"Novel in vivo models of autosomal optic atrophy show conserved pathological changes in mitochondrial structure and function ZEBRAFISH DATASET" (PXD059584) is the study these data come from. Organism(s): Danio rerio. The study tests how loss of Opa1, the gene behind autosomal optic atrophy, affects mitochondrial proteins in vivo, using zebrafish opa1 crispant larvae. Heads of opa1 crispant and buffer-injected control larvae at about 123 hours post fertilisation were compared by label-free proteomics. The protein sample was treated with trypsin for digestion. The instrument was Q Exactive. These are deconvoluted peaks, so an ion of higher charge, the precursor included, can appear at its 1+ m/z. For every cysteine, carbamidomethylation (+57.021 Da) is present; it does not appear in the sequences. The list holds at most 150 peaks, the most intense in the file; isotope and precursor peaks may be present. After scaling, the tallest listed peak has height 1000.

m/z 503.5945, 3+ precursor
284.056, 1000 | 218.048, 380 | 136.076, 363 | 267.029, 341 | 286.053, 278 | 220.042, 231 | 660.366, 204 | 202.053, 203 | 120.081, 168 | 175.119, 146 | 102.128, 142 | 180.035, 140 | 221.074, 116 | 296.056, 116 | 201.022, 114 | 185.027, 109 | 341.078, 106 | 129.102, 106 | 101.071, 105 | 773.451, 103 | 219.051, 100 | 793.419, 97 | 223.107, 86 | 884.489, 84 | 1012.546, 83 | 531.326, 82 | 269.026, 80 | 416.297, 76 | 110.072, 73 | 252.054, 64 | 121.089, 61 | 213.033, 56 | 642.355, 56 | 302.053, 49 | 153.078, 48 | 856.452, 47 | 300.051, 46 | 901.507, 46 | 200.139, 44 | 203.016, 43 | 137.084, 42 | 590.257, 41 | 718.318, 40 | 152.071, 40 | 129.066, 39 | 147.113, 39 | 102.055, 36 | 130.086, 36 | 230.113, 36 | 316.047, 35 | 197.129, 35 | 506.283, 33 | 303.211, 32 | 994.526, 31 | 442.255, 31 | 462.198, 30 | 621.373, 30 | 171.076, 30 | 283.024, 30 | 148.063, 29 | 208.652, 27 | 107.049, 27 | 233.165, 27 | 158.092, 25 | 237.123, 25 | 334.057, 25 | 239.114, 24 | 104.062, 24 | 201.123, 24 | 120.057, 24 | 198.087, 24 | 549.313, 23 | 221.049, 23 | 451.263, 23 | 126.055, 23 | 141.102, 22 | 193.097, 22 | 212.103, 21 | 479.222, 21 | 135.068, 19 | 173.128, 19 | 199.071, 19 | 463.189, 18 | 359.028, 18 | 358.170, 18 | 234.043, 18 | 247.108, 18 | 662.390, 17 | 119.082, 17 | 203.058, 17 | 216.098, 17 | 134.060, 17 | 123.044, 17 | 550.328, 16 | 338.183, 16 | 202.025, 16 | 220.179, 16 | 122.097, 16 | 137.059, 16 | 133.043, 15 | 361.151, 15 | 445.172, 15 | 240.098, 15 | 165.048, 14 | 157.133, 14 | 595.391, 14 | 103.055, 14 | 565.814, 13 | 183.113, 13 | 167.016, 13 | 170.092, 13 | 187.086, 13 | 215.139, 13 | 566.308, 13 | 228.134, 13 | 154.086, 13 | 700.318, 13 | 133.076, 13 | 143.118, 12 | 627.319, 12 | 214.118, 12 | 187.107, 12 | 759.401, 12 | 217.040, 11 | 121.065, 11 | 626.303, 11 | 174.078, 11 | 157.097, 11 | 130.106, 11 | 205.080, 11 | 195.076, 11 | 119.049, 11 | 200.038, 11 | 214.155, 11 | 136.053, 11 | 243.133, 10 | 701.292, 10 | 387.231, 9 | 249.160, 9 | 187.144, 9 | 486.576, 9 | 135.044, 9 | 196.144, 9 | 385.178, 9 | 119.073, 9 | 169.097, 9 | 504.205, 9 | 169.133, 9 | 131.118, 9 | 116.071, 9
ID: QSYTQQIEDLKR
ID confidence: secure, 99%
Other contenders: none in contention
PTMs: none
Formula: C64H105N19O23
Theoretical neutral mass: 1507.7631 Da
Precursor error: -0.9 ppm
Matched intensity: 23%
Backbone bonds with an ion: 9 of 11
Observed mass: 1507.762 Da
Residues whose order the peaks leave open: Q1-S2, T4-Q5
Matched peaks: y1+ (175.119), y2+ (303.211), y3+ (416.297), y3++ (208.652), y4+ (531.326), y5+ (660.366), y6+ (773.451), y6++ (387.231), y7+ (901.507), y7++ (451.263), y9++ (565.814), b2+ (216.098), y1-NH3+ (158.092), y3-NH3++ (200.139), y5-H2O+ (642.355), y7-NH3+ (884.489), y7-H2O++ (442.255), y8-NH3+ (1012.546), y8-H2O++ (506.283), b2-H2O+ (198.087), b2-NH3+ (199.071), b3-H2O+ (361.151), b4-H2O+ (462.198), b5-H2O+ (590.257), b6-H2O+ (718.318), a1+ (101.071), internal-TQQ (358.170), immonium E (102.055), immonium Y (136.076)